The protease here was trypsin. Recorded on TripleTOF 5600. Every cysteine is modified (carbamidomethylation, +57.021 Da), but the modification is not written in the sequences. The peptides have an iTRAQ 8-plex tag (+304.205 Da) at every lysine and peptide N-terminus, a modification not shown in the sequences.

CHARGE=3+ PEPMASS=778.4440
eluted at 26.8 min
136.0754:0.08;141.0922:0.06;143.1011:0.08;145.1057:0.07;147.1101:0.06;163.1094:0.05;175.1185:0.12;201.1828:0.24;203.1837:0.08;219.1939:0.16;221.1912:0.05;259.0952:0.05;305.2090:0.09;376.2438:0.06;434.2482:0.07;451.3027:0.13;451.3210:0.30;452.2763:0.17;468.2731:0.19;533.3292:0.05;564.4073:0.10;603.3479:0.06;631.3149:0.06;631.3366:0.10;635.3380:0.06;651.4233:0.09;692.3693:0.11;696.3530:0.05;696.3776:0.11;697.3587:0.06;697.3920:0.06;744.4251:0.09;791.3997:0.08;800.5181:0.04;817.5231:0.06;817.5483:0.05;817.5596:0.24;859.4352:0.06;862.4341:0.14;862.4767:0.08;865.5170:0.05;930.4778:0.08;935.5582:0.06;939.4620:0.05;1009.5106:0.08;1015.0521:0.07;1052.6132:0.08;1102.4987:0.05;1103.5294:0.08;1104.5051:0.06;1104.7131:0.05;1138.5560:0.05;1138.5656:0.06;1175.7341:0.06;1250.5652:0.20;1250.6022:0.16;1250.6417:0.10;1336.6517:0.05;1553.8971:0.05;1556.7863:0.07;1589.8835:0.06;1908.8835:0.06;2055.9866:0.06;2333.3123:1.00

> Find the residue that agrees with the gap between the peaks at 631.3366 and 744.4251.
Between the peaks lies a gap of 113.0885, matching leucine or isoleucine (L/I), for which the residue mass is 113.0841.

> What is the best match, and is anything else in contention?
YYIGEIDASTVPLKR
Certainty: very strong
Runners-up: -

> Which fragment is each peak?
136.0754	Y immonium
175.1185	y1
305.2090	intact tag
468.2731	b1
603.3479	a2
631.3366	b2
744.4251	b3
800.5181	y4-NH3
817.5596	y4
930.4778	b5
1104.7131	y7
1175.7341	y8
2333.3123	precursor

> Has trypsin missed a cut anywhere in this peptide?
1 in total, after K14.